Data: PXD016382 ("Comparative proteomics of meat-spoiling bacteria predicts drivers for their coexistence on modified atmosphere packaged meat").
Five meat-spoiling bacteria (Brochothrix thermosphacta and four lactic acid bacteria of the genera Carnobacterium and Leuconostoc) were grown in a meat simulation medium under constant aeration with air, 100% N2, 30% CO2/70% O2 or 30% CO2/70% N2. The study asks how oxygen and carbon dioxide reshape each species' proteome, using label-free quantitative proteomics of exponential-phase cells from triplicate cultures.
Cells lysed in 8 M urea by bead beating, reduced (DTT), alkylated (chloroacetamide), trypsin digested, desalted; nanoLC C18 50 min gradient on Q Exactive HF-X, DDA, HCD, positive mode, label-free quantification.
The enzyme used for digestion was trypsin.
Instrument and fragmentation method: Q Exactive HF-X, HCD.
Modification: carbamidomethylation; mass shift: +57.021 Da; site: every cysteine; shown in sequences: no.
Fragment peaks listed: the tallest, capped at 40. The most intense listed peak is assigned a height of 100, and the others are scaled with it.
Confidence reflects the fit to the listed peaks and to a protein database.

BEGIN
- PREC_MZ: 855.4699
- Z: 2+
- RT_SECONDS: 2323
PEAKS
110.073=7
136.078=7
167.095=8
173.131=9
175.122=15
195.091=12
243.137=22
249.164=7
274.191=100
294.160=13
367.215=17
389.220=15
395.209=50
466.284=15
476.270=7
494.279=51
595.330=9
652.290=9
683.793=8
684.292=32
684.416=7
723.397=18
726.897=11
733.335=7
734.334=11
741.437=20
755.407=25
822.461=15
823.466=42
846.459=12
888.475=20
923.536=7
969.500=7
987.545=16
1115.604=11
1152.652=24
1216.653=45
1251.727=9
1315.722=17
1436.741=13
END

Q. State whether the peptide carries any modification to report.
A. Yes. Modification list: oxidation on M9.

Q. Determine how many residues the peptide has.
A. The peptide has 16 residues.

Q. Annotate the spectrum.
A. y(2) 274.191, b(5) 494.279, b(4) 395.209, y(11) 1216.653, precursor-CH4SO++ 823.466, y(14)++ 755.407, y(11)-CH4SO 1152.652, y(7) 741.437, y(8) 888.475, a(4) 367.215, y(12) 1315.722, y(9) 987.545, a(5) 466.284, y(1) 175.122, y(3) 389.220, b(8) 822.461, b(14) 1436.741, int. VGH 294.160, int. GH 195.091, precursor-H2O++ 846.459, y(13)++ 726.897, y(10) 1115.604, y(12)-CH4SO 1251.727, b(6) 595.330, a(2) 173.131, int. GH-CO 167.095, b(9) 969.500, b(5)-H2O 476.270, y(6) 684.416, Imm-H 110.073

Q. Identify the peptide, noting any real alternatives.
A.
1. TVGHVTQVM[+15.9949]GPVVDVR | 0.99

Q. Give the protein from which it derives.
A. ATP synthase subunit beta (atpD, A0A2X0QPK8, Brochothrix thermosphacta), residues 12 to 27.